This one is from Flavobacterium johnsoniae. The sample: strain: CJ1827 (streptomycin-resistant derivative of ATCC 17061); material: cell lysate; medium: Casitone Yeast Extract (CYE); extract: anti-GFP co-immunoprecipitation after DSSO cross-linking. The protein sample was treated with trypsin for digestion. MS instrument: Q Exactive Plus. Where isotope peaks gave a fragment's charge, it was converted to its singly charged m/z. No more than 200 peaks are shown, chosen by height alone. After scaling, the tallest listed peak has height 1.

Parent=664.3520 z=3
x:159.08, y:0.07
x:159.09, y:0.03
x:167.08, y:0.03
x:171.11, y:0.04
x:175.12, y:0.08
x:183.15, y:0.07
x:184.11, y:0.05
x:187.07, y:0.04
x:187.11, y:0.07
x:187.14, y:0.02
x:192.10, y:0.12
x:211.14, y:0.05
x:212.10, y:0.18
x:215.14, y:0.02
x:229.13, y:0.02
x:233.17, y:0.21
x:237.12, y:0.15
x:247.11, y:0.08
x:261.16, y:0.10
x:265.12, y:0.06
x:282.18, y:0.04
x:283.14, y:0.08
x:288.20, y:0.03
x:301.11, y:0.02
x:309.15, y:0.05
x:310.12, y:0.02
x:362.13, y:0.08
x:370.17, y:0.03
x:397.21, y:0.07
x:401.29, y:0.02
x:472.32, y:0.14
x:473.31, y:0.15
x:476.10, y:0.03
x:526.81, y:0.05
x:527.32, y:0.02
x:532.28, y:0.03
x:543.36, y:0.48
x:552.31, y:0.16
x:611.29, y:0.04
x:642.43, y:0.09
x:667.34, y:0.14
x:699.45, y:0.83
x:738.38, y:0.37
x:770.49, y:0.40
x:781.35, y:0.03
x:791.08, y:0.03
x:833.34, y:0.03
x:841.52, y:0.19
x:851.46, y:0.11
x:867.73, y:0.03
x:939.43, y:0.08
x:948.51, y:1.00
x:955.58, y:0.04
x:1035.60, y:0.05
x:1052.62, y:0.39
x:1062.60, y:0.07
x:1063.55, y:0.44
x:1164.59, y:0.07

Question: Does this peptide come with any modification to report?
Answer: Yes, this peptide has oxidation on M7.

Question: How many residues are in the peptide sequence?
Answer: A total of 20 residues.

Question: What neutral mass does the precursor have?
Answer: That works out to 1990.034 Da: (m/z − 1.00728) × 3.

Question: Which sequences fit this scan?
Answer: FLQGTSM[Oxidation]ASPNAAGVAALIR - 95%

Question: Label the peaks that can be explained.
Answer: 175.12 [y1] | 288.20 [y2] | 401.29 [y3] | 472.32 [y4] | 543.36 [y5] | 642.43 [y6] | 699.45 [y7] | 770.49 [y8] | 841.52 [y9] | 955.58 [y10] | 1052.62 [y11] | 526.81 [y11++] | 261.16 [b2] | 781.35 [b7] | 939.43 [b9] | 1035.60 [y11-NH3] | 233.17 [a2] | 159.08 [internal-GT] | 171.11 [internal-VA] | 184.11 [internal-PN-CO] | 212.10 [internal-PN] | 283.14 [internal-PNA] | 370.17 [internal-ASPN]